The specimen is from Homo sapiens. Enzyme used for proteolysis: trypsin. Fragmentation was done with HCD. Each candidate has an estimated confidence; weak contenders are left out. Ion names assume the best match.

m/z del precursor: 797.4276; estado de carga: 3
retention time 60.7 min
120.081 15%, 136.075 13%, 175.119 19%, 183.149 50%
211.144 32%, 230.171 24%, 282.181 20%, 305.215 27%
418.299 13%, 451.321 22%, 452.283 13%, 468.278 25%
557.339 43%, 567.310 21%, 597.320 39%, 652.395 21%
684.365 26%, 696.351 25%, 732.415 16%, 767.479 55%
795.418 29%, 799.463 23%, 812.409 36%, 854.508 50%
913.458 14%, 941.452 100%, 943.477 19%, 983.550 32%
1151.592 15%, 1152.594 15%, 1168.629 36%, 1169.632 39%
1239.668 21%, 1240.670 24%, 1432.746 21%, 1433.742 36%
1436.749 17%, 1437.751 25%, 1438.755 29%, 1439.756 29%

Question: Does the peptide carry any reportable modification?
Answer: Modified: yes (a TMTpro tag on the N-terminus).

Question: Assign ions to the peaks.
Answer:
* 175.119 = y1 +R
* 557.339 = y5
* 767.479 = y7 +PL
* 854.508 = y8 +S
* 983.550 = y9 +E
* 1168.629 = y11 +GQ
* 1239.668 = y12 +A
* 468.278 = b1 +(tmtpro)-Y
* 597.320 = b2 +E
* 812.409 = b4 +SQ
* 941.452 = b5 +E
* 1151.592 = b7 +PL
* 913.458 = a5
* 183.149 = int. PL-CO
* 211.144 = int. PL
* 282.181 = int. PLA
* 136.075 = Y immonium
* 305.215 = cleaved tag
* 1152.594 = b7+i
* 1169.632 = y11+i
* 1240.670 = y12+i

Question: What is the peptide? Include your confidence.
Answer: (tmtpro)-YESQEPLAGQESPLPLATR
Confidence: probable

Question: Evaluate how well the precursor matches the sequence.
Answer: Calc. m/z 797.4223, error +6.7 ppm.